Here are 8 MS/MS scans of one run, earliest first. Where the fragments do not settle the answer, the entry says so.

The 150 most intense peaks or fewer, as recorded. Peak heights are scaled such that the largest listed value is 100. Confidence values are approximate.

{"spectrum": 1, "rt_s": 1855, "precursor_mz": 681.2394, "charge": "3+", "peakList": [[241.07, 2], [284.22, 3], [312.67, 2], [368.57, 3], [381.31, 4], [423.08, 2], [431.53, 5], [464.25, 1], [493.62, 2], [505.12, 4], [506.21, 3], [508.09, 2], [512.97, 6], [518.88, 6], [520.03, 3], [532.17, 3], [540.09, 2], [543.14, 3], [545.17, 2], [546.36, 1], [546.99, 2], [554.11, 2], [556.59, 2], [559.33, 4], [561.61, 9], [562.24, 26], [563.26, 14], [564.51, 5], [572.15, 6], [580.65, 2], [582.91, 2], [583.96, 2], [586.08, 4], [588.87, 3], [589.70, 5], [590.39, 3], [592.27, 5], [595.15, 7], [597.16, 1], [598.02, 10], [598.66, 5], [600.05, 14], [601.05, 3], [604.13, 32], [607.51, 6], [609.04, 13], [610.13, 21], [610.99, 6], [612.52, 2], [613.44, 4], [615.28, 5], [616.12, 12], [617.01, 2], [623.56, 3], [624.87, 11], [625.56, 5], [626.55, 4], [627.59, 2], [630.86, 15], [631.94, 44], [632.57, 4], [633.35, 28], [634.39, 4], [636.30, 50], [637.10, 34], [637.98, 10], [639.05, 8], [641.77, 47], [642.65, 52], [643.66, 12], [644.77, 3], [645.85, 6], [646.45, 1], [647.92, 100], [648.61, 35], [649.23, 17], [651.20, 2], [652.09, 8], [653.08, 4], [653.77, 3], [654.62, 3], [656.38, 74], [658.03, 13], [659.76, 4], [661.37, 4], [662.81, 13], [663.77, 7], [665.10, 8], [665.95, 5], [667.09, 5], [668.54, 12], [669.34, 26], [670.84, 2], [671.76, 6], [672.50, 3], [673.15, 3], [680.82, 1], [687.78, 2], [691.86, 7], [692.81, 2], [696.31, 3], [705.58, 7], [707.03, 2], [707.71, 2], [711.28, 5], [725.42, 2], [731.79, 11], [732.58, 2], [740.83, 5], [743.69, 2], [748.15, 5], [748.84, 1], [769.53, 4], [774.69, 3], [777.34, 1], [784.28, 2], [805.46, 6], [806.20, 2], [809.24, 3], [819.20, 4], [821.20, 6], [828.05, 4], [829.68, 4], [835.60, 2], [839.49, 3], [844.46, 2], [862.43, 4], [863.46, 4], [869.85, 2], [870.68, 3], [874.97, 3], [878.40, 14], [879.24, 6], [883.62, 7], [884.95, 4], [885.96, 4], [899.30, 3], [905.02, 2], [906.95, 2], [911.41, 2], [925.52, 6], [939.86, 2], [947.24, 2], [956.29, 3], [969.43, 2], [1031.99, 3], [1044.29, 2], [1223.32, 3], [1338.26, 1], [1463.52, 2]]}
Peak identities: 505.12 (y4) | 562.24 (y5 +G) | 633.35 (y6 +A) | 805.46 (y8 +GD) | 862.43 (y9 +G) | 647.92 (b11²⁺) | 616.12 (y6-NH3) | 658.03 (y13-H3PO4²⁺) | 610.13 (b10-H2O²⁺) | 656.38 (b12-H3PO4²⁺) | 691.86 (b13-H3PO4²⁺) | 731.79 (b13-H2O²⁺) | 648.61 (p-H3PO4³⁺) | 617.01 (y6-NH3 iso1) | 634.39 (y6 iso1)
Top hit: EEENKS(+79.97)SS(+79.97)EGGDAGNDTR - less likely or EEENKSS(+79.97)S(+79.97)EGGDAGNDTR - less likely or EEENKS(+79.97)S(+79.97)SEGGDAGNDTR - less likely
The site of the modification is ambiguous.

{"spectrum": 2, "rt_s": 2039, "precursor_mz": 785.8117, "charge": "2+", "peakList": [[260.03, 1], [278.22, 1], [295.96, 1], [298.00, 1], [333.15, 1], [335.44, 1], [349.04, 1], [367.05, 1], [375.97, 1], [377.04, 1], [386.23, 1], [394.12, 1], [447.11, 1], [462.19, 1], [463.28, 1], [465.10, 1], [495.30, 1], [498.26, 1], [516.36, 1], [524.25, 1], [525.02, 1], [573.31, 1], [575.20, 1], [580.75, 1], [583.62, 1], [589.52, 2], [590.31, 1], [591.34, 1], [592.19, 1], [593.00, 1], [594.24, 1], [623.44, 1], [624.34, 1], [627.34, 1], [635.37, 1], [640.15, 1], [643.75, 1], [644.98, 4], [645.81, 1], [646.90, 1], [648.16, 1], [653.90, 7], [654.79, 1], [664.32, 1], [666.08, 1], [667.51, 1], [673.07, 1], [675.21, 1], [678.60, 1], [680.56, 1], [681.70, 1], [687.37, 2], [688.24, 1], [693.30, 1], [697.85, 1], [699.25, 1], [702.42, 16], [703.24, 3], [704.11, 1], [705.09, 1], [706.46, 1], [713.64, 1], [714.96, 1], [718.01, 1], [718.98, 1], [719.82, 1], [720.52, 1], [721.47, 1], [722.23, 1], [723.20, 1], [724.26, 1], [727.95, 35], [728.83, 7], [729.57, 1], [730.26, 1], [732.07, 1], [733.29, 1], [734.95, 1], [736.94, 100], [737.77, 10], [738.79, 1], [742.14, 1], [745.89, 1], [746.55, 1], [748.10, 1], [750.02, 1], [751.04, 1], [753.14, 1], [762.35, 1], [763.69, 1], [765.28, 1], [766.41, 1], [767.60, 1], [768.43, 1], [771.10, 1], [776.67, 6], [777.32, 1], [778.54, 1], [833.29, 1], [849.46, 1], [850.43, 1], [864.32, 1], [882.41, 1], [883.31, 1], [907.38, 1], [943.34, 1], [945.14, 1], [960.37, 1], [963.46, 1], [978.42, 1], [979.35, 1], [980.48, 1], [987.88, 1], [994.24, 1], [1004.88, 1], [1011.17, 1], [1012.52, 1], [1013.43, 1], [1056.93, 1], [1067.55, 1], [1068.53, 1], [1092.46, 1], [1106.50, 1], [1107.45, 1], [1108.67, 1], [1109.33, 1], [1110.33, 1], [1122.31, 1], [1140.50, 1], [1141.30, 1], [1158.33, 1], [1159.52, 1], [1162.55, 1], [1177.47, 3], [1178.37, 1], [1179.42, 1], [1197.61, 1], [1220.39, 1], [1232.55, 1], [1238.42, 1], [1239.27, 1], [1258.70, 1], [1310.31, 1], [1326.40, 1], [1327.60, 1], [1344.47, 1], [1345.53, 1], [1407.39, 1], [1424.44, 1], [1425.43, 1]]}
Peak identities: 1177.47 (y10) | 653.90 (y11²⁺ +E) | 644.98 (y11-H2O²⁺) | 702.42 (y12²⁺ or y6-H2O) | 736.94 (p-H3PO4²⁺) | 776.67 (p-H2O²⁺) | 1178.37 (y10 iso1)
Top hit: S(+79.97)PEAKEEEEEGEK - highly likely

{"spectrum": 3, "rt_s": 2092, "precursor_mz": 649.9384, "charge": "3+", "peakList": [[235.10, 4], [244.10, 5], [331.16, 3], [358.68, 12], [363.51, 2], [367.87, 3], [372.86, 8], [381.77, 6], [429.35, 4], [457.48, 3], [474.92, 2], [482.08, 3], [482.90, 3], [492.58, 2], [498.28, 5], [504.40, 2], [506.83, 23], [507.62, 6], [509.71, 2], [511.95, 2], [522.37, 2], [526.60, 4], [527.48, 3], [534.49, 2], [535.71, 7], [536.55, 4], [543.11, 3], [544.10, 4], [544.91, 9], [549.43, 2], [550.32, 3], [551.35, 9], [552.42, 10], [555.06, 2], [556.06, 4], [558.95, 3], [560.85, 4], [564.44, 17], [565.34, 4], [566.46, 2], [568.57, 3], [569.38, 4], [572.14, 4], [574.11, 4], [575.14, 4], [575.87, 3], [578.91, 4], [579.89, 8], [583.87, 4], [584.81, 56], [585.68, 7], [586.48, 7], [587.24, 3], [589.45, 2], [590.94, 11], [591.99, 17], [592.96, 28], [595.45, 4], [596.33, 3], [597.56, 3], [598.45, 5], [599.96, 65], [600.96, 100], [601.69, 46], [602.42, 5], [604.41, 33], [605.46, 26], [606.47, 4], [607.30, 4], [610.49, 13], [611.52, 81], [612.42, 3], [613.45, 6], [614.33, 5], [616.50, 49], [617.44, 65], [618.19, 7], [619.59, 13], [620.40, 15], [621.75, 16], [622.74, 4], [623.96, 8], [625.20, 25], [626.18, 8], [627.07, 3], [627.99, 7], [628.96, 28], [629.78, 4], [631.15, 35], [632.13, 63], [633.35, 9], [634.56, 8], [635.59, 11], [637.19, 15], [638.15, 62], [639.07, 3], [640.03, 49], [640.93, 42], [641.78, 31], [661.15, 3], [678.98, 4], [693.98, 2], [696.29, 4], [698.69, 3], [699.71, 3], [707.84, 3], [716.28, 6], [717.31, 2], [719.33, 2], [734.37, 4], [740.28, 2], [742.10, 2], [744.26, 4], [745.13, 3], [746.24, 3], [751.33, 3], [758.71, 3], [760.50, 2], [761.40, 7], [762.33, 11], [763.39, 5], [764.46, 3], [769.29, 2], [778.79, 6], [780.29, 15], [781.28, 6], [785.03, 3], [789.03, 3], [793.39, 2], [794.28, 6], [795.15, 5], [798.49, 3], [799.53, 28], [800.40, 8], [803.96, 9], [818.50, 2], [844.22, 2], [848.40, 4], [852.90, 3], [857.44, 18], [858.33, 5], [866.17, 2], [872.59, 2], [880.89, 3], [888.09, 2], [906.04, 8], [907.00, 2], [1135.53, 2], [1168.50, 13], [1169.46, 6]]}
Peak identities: 244.10 (y2 +PK) | 716.28 (y6) | 358.68 (y6²⁺) | 1168.50 (y10) | 584.81 (y10²⁺) | 635.59 (y11²⁺ +T) | 857.44 (y16²⁺) | 906.04 (y17²⁺ +P) | 604.41 (y17³⁺) | 235.10 (b2 +HP) | 780.29 (b8) | 601.69 (b17³⁺) | 799.53 (y7-H3PO4) | 762.33 (b8-H2O) | 803.96 (b16-H3PO4²⁺) | 616.50 (b13-H3PO4²⁺ or b12²⁺) | 617.44 (p-H3PO4³⁺) | 717.31 (y6 iso1) | 781.28 (b8 iso1) | 800.40 (y7-H3PO4 iso1) | 1169.46 (y10 iso1)
Top hit: HPASAQSTPSST(+79.97)PHAS(+79.97)PK - about even or HPASAQSTPS(+79.97)STPHAS(+79.97)PK - less likely or HPASAQSTPSS(+79.97)TPHAS(+79.97)PK - less likely
The site of the modification is ambiguous.

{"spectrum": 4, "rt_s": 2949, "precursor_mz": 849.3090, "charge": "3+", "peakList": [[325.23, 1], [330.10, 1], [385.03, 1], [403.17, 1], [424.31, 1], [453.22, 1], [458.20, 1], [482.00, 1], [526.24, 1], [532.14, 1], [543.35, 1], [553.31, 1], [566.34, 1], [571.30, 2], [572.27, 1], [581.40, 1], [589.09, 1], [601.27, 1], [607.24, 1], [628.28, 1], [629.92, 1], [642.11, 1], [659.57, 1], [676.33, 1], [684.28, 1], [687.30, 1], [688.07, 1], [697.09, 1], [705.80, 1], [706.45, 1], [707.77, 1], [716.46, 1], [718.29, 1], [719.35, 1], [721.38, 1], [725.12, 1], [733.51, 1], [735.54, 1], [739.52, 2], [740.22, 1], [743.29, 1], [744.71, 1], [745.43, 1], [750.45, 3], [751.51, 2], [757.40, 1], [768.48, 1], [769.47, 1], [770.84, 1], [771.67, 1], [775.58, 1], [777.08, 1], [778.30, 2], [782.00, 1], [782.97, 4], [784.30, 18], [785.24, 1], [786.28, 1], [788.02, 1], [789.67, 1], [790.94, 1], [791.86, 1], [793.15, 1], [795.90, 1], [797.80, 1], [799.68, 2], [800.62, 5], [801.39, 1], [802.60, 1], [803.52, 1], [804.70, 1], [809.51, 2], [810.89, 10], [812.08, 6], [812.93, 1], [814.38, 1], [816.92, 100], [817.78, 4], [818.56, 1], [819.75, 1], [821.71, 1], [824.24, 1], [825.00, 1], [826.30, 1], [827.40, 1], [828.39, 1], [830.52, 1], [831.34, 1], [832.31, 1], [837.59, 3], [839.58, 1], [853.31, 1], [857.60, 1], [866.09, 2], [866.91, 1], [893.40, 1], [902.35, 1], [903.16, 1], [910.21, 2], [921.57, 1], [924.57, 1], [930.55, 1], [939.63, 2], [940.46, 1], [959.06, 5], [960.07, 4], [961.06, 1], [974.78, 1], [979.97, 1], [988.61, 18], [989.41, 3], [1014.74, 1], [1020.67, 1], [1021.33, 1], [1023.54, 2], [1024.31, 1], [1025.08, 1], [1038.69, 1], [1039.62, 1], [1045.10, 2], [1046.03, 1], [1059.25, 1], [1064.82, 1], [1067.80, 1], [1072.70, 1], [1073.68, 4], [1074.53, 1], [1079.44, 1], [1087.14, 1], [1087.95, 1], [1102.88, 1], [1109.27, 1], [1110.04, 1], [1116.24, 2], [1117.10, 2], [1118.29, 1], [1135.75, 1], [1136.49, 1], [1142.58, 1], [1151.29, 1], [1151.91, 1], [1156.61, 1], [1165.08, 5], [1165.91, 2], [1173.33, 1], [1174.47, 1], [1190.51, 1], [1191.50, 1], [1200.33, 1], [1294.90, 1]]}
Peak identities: 866.09 (y14²⁺) | 959.06 (y16²⁺ +GE) | 1023.54 (y17²⁺ +E) | 1116.24 (y19²⁺ +GE) | 816.92 (p-H3PO4³⁺)
Top hit: FS(+79.97)GEEGEIEDDES(+79.97)GTENREEK - more likely than not or FS(+79.97)GEEGEIEDDESGT(+79.97)ENREEK - less likely
The site of the modification is ambiguous.

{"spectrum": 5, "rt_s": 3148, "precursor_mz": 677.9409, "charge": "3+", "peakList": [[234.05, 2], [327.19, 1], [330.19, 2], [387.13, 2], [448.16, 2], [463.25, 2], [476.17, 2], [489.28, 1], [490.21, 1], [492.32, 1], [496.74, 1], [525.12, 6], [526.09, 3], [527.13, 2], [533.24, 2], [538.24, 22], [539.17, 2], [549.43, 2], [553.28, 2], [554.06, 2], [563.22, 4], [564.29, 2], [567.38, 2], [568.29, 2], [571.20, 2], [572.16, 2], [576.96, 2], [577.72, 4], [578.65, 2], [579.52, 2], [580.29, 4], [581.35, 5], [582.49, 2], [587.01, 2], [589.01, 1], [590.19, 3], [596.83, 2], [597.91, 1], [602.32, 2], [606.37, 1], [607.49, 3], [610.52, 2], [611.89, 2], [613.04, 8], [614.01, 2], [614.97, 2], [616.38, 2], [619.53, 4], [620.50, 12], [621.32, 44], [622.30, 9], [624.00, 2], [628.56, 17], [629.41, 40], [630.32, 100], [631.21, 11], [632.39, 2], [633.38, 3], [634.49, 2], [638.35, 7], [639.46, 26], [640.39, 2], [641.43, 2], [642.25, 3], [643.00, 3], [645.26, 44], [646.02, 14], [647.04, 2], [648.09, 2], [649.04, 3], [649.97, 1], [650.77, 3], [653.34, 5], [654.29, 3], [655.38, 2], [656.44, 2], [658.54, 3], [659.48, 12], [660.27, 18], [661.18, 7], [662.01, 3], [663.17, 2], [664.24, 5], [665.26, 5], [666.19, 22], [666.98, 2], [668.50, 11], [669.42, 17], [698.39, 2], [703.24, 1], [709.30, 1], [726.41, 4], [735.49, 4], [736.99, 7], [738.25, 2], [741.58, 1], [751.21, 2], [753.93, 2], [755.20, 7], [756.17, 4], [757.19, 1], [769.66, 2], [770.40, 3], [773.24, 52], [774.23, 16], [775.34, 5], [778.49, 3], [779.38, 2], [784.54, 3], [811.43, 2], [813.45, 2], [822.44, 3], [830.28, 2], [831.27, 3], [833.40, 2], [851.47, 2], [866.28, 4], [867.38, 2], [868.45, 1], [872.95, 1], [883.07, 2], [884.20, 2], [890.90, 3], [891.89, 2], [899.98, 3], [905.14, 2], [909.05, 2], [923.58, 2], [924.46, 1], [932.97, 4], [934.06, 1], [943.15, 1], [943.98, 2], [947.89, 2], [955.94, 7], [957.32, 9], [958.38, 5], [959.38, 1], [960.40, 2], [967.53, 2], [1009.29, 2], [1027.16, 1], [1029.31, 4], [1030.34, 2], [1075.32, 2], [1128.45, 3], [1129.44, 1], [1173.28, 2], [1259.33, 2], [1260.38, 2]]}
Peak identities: 1075.32 (y9) | 538.24 (y9²⁺) | 1259.33 (y11 +PS) | 630.32 (y11²⁺) | 822.44 (y15²⁺) | 563.22 (b6) | 660.27 (b7 +P) | 773.24 (b8 +I) | 957.32 (b10 +PS) | 659.48 (b13²⁺ +PS(+79.97)P) | 621.32 (y11-H2O²⁺) | 645.26 (p-H3PO4³⁺) | 564.29 (b6 iso1) | 661.18 (b7 iso1) | 774.23 (b8 iso1) | 958.38 (b10 iso1) | 1260.38 (y11 iso1)
Top hit: M(+15.99)GPSSSPIPSPS(+79.97)PS(+79.97)PTDSK - about even or M(+15.99)GPSSSPIPSPS(+79.97)PSPTDS(+79.97)K - less likely or M(+15.99)GPSSSPIPSPS(+79.97)PSPT(+79.97)DSK - less likely or M(+15.99)GPSSSPIPSPSPS(+79.97)PTDS(+79.97)K - less likely
The site of the modification is ambiguous.

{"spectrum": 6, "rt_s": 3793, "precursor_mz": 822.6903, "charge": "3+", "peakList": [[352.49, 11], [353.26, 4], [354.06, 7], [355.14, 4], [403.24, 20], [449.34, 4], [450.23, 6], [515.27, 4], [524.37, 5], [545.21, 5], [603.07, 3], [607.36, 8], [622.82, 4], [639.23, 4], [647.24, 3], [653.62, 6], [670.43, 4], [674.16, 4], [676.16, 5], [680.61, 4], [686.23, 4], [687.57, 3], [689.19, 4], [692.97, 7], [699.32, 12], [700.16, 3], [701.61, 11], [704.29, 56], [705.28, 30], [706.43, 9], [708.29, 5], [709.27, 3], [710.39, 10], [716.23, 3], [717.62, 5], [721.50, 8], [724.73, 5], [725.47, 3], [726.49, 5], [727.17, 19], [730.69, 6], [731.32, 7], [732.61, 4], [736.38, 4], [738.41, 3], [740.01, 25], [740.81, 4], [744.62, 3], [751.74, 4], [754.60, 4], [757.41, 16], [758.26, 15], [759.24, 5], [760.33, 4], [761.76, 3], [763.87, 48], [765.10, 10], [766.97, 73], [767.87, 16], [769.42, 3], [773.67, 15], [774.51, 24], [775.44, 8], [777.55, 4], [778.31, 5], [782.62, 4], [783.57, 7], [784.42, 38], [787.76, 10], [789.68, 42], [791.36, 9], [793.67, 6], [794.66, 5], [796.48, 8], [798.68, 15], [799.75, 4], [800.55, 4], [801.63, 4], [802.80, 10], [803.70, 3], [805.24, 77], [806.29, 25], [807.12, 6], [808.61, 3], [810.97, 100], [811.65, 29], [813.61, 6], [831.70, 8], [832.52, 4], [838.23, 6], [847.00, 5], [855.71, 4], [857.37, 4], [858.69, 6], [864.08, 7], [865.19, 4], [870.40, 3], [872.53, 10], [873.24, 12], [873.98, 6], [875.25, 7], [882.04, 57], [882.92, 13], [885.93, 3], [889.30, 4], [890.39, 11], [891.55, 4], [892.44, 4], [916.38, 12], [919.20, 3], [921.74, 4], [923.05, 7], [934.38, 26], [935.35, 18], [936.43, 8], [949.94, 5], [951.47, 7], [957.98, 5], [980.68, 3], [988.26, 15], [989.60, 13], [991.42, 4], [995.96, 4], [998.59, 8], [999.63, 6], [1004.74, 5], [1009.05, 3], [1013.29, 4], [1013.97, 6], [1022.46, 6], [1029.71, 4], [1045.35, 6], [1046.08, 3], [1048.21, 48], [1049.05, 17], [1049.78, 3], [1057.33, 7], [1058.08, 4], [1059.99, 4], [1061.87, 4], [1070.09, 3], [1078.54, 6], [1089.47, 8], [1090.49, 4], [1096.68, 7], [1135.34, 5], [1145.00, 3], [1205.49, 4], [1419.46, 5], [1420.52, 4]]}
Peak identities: 607.36 (y5) | 704.29 (y6 +P) | 805.24 (y7 +T) | 403.24 (y7²⁺) | 934.38 (y8 +E) | 740.01 (y13²⁺) | 796.48 (y14²⁺ +I) | 354.06 (b3 +GDT(+79.97)) | 875.25 (b8) | 988.26 (b9 +I) | 1089.47 (b10 +T) | 1419.46 (b13 +DTN) | 710.39 (b13²⁺) | 766.97 (b14²⁺ +L) | 882.04 (b16²⁺ +ET) | 916.38 (y8-H2O) | 1048.21 (y19-H2O²⁺) | 450.23 (b5-H3PO4) | 890.39 (b9-H3PO4) | 991.42 (b10-H3PO4) | 789.68 (p-H3PO4³⁺) | 705.28 (y6 iso1) | 806.29 (y7 iso1) | 891.55 (b9-H3PO4 iso1) | 935.35 (y8 iso1) | 1090.49 (b10 iso1) | 1420.52 (b13 iso1)
Top hit: GDT(+79.97)PPPETITDTNLETPSDTER - highly likely

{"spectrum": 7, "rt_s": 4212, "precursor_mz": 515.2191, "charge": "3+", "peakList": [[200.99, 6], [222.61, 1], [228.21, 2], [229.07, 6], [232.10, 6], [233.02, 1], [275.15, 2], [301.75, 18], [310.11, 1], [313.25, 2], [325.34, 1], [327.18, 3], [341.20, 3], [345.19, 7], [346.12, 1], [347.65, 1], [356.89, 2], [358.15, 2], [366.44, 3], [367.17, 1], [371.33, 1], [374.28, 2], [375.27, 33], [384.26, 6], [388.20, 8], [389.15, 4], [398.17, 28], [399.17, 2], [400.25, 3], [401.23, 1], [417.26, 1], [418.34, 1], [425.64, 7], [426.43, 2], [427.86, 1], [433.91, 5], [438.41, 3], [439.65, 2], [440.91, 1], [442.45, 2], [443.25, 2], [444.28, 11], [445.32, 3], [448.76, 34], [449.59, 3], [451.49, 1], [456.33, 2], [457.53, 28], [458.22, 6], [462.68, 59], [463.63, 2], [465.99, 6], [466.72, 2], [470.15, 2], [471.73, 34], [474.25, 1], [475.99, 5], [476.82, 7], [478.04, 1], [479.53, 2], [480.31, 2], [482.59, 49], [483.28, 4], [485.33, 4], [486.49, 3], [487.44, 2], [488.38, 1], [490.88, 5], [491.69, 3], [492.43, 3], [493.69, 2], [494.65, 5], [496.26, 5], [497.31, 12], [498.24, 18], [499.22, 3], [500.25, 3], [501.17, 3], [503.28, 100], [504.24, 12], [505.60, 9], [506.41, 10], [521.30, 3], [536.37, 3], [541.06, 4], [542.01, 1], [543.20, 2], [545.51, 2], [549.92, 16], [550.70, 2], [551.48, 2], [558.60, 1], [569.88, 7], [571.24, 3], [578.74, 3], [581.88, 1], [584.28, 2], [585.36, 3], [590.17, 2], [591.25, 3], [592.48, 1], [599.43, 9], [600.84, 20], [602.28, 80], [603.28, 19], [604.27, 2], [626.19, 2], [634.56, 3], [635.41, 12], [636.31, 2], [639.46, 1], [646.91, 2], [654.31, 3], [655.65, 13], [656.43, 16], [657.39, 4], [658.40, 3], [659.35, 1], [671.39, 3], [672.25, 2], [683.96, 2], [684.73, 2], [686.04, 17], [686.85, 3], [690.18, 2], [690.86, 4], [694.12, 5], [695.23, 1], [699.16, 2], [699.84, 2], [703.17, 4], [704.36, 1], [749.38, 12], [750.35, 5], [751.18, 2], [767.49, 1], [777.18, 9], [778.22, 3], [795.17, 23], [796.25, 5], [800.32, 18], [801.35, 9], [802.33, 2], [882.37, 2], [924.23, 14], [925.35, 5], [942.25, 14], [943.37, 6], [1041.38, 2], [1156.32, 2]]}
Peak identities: 388.20 (y3 +LQK) | 503.28 (y4 +D) | 602.28 (y5 +V) | 301.75 (y5²⁺) | 749.38 (y6 +F) | 375.27 (y6²⁺) | 425.64 (y7²⁺ +T) | 483.28 (y8²⁺ +D) | 694.12 (b5) | 795.17 (b6 +T) | 398.17 (b6²⁺) | 942.25 (b7 +F) | 471.73 (b7²⁺) | 578.74 (b9²⁺ +VD) | 635.41 (b10²⁺ +L) | 777.18 (b6-H2O) | 924.23 (b7-H2O) | 462.68 (b7-H2O²⁺) | 504.24 (y4 iso1) | 603.28 (y5 iso1) | 695.23 (b5 iso1) | 750.35 (y6 iso1) | 778.22 (b6-H2O iso1) | 796.25 (b6 iso1) | 925.35 (b7-H2O iso1) | 943.37 (b7 iso1)
Top hit: (-17.03)-QHSY(+79.97)DTFVDLQK - highly likely or (-17.03)-QHS(+79.97)YDTFVDLQK - less likely
The site of the modification is ambiguous.

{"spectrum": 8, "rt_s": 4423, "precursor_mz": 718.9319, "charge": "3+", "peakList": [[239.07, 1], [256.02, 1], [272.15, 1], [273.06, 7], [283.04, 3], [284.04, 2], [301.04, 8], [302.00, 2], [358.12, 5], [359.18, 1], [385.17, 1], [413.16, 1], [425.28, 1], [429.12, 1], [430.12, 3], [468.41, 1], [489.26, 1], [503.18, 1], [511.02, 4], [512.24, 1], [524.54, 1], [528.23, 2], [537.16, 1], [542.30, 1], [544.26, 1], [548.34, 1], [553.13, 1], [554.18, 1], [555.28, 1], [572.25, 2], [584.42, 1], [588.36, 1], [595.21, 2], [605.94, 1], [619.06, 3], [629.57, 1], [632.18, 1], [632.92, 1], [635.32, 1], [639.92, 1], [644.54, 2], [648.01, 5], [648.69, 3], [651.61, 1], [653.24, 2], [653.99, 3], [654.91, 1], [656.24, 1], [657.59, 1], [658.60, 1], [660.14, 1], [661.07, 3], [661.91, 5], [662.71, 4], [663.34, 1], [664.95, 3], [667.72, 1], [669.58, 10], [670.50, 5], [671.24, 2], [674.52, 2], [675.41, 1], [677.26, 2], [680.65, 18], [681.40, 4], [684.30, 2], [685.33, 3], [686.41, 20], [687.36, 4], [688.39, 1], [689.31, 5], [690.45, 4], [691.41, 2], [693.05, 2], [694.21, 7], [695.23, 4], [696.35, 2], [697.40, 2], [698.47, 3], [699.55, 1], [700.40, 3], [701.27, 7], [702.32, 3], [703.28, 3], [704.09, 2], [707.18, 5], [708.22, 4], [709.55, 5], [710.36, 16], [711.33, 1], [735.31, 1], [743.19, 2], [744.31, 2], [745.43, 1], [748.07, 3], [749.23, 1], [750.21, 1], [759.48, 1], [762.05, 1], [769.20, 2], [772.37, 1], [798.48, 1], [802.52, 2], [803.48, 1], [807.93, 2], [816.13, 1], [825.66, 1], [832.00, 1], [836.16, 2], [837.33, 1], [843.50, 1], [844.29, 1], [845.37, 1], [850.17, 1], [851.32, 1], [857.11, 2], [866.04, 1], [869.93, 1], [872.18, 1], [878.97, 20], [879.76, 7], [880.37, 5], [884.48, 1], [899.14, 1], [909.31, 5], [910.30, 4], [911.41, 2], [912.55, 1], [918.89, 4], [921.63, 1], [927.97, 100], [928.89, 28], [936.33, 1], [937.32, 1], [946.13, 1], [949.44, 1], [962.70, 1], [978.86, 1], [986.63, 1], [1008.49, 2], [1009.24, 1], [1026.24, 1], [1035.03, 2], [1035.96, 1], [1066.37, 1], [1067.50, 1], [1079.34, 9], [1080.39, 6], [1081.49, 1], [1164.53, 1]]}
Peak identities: 927.97 (y15²⁺) | 301.04 (b2 +NW) | 664.95 (y11-H3PO4²⁺) | 878.97 (y15-H3PO4²⁺) | 686.41 (p-H3PO4³⁺)
Top hit: NWPSDEMPDFPKS(+79.97)DDS(+79.97)K - more likely than not

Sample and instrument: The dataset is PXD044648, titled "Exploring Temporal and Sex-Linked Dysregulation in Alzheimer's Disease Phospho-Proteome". The sample was taken from Mus musculus. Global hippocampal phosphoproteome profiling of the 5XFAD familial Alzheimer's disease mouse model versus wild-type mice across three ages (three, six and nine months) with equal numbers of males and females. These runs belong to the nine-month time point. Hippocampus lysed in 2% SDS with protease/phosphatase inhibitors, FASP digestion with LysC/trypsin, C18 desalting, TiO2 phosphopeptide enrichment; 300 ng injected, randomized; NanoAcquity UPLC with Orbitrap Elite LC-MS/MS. The sample: material: hippocampus; time: 9 months of age; extract: TiO2-enriched phosphopeptides. The sample was digested using trypsin. Which instrument and fragmentation? LTQ Orbitrap Elite and CID. Fragment m/z values are accurate only to about 0.5.